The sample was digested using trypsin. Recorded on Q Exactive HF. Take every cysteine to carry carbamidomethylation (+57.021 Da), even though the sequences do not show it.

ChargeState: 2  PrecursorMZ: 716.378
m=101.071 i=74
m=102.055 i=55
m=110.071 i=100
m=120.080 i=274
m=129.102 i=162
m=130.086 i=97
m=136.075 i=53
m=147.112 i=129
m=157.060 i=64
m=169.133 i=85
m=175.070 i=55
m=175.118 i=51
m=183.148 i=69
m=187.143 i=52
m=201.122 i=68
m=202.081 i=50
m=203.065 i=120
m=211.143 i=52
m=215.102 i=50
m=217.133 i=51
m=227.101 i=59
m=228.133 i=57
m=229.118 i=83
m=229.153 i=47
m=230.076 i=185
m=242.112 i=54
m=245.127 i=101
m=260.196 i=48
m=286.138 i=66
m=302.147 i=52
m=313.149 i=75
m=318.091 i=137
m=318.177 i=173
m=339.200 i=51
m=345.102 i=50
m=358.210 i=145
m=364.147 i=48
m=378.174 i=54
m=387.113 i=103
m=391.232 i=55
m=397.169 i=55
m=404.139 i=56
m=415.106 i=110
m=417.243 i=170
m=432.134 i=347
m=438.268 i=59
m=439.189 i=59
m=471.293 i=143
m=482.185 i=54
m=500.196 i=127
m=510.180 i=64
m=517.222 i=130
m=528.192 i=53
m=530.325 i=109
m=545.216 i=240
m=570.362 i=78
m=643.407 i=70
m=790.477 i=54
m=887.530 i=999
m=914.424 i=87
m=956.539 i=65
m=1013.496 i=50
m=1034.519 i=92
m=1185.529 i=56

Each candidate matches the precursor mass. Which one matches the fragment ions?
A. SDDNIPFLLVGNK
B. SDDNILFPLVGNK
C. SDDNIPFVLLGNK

Option A.

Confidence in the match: near certain, 99%
Fragment assignments: 887.530 = y8 | 432.134 = b4 | 120.080 = imm F | 545.216 = b5 | 230.076 = int. DN | 318.177 = y3 | 417.243 = y4 | 129.102 = y1-H2O | 358.210 = int. IPF | 471.293 = int. IPFL | 318.091 = b3 | 517.222 = a5 | 147.112 = y1 | 203.065 = b2 | 415.106 = b4-NH3 | 530.325 = y5 | 245.127 = int. PF | 130.086 = y1-NH3 | 570.362 = int. PFLLV | 643.407 = y6 | 183.148 = int. IP-CO | 228.133 = int. NI | 404.139 = a4 | 175.070 = a2 | 790.477 = y7 | 528.192 = b5-NH3 | 211.143 = int. IP | 217.133 = int. PF-CO | 345.102 = int. DDN | 202.081 = int. DN-CO